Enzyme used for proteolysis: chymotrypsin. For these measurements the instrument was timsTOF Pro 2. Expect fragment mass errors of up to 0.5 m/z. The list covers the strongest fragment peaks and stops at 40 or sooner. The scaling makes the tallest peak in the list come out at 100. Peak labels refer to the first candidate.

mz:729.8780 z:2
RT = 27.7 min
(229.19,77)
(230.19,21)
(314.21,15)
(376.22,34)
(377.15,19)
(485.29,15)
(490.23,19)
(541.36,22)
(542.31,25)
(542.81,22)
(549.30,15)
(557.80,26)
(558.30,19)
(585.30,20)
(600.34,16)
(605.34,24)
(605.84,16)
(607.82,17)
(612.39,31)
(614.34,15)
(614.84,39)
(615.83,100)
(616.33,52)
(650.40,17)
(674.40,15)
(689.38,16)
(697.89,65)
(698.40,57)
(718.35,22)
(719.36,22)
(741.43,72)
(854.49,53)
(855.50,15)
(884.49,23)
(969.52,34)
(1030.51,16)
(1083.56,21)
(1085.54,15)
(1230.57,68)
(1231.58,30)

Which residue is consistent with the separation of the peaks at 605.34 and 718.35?
The gap comes to 113.01. The residue that fits is leucine or isoleucine (L/I), residue mass 113.08.

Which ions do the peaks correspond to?
229.19: y2
314.21: b3
376.22: y3
485.29: a5
490.23: y4
542.31: b10(2+)
605.34: y5
612.39: b6
615.83: b11(2+)
718.35: y6
741.43: b7
854.49: b8
855.50: b8 iso1
969.52: b9
1083.56: b10
1230.57: b11
1231.58: b11 iso1

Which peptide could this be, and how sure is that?
AEIAKVELDNM(ox)PL, 0.99

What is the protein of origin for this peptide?
Non-POU domain-containing octamer-binding protein (NONO, Q15233), residues 122 to 134.

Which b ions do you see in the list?
b3, b6, b7, b8, b9, b10 and b11.